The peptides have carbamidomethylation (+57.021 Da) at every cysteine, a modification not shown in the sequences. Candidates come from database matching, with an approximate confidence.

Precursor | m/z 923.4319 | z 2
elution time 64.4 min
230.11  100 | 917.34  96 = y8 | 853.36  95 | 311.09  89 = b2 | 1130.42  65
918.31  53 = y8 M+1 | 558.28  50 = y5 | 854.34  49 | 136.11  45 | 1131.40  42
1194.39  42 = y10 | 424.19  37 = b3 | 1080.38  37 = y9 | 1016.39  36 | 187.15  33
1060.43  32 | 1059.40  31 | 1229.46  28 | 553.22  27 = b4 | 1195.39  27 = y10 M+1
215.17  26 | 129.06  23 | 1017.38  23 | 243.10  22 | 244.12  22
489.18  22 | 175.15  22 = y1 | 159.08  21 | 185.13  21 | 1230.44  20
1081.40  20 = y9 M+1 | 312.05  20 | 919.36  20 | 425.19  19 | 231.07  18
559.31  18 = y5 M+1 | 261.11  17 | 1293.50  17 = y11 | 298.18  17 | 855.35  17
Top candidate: YM[Oxidation]LEVNYPM[Oxidation]DNGIVR
Estimated probability: 99%
PTMs: oxidation on M2 and oxidation on M9 | Elemental formula: C80H124N20O26S2 | Backbone bonds with an ion: 8 of 14 | Residues the ladder does not order: Y1-M2, P8-D10, N11-V14

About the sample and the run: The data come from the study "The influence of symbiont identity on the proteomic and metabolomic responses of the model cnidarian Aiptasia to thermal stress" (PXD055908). Species sampled: Exaiptasia diaphana. Experimental condition: material: host tissue fraction (symbionts removed). Proteins were cut into peptides with trypsin. The mass spectrometer used was Orbitrap Fusion Lumos, with HCD as the fragmentation method. Low-resolution MS/MS; allow 0.5 m/z on fragment masses.